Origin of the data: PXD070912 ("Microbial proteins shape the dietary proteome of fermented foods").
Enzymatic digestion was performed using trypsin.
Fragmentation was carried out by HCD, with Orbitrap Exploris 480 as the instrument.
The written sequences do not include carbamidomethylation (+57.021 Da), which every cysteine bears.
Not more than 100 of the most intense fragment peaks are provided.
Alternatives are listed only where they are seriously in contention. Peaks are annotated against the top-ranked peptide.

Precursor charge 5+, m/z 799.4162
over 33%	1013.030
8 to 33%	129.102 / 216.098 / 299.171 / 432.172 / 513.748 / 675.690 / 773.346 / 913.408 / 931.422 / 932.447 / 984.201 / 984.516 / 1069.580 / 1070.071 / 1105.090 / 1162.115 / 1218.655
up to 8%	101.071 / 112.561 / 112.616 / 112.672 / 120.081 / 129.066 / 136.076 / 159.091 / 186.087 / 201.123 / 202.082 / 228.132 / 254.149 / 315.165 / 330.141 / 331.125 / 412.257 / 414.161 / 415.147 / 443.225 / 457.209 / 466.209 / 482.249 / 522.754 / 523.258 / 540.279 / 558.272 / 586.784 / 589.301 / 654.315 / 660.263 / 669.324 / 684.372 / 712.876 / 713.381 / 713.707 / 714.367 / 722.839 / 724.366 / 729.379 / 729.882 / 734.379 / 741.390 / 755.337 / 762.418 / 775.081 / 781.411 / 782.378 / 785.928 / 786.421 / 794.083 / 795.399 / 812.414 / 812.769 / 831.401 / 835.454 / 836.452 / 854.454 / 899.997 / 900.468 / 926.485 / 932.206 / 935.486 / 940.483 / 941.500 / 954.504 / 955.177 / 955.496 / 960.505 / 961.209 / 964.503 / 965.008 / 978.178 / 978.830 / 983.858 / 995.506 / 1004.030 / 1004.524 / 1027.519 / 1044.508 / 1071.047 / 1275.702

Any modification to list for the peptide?
No reportable modification.

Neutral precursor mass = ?
Mass (neutral) 3992.045 Da, computed as (m/z − 1.00728) × 5.

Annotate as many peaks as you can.
ion	m/z
y5	589.301
y12(2+)	729.379
y13(2+) +I	785.928
y14(2+) +V	835.454
y15(2+) +E	899.997
y16(2+) +E	964.503
y17(2+) +P	1013.030
y17(3+)	675.690
y18(2+) +L	1069.580
y18(3+)	713.381
y19(2+) +A	1105.090
y20(2+) +N	1162.115
y20(3+)	775.081
y21(2+) +L	1218.655
y21(3+)	812.769
y27(3+)	983.858
b2 +TN	216.098
b3 +D	331.125
b4 +T	432.172
b6 +PM	660.263
b7 +I	773.346
b9 +GT	931.422
b10 +L	1044.508
y16-H2O(2+)	955.496
y17-H2O(2+)	1004.030
y17-NH3(2+)	1004.524
b4-H2O	414.161
b4-NH3	415.147
b7-H2O	755.337
b9-H2O	913.408
int(AG)	129.066
int(AN)	186.087
int(SL)	201.123
int(NS)	202.082
int(LN)	228.132
int(LNA)	299.171
int(NSL)	315.165
int(GANS)	330.141
int(LLNA)	412.257
immonium Q	101.071
immonium F	120.081
y12(2+) isotope	729.882
y16(2+) isotope	965.008
y27(3+) isotope	984.201

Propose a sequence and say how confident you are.
TNDTPMIGTLAGANSLLNALPEEVIQHTFNLKSQQAR, probability 0.99

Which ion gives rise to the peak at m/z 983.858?
That peak, m/z 983.858, is y27(3+): the last 27 residues (AGANSLLNALPEEVIQHTFNLKSQQAR), charge 3+.

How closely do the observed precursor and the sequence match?
Since the calculated m/z is 799.4158, the error works out to +0.5 ppm.

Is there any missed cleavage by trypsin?
1 left uncut: after K32.